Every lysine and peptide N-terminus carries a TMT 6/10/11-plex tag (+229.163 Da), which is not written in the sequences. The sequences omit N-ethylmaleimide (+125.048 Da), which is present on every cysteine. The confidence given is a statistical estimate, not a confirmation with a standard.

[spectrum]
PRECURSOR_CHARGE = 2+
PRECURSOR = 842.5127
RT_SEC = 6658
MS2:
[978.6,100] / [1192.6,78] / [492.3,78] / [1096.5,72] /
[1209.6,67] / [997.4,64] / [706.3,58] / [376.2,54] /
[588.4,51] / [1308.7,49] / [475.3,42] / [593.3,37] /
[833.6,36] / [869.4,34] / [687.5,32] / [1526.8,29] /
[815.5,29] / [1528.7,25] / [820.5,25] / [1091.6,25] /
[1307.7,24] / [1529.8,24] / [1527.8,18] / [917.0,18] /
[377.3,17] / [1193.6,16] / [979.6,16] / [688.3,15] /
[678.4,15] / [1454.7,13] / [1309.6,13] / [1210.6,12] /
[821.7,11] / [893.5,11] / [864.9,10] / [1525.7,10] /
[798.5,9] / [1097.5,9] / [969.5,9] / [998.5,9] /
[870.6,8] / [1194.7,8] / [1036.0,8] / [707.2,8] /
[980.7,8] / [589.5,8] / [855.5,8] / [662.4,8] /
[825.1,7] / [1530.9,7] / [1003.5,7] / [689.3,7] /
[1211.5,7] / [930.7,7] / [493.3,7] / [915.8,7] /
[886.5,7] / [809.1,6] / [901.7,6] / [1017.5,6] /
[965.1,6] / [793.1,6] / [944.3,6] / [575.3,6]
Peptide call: FDTIYQVLVK
Conf.: very high, 99%
Chemical formula: C75[13C]8H132N14[15N]2O20
Mass error: +5.7 ppm
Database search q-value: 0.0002
From protein: E3 ubiquitin/ISG15 ligase TRIM25 (Trim25, Q61510)
Protein positions: 273-282
Protein's organism: Mus musculus
Precursor neutral mass: 1683.011 Da
Labelled peaks: y1 (376.2); y2 (475.3); b2 (492.3); b2 isotope (493.3); b3-H2O (575.3); y3 (588.4); y3 isotope (589.5); b3 (593.3); a4 (678.4); y4 (687.5); b4 (706.3); b4 isotope (707.2); y5-NH3 (798.5); y5 (815.5); precursor-H2O++ (833.6); b5 (869.4); b5 isotope (870.6); y6 (978.6); y6 isotope (979.6); b6 (997.4); b6 isotope (998.5); y7 (1091.6); b7 (1096.5); b7 isotope (1097.5); y8 (1192.6); y8 isotope (1193.6); b8 (1209.6); b8 isotope (1210.6); y9 (1307.7); b9 (1308.7); b9 isotope (1309.6)

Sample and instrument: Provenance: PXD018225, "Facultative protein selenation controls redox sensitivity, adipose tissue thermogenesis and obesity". The sample originates from Mus musculus. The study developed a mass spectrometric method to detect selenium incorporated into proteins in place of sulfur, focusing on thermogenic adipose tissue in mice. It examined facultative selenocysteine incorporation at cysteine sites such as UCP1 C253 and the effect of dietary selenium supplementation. Proteins were subjected to digestion with trypsin. MS2 spectra: CID, acquired on LTQ Orbitrap Velos. Fragment masses are of low resolution, good to about 0.5 m/z.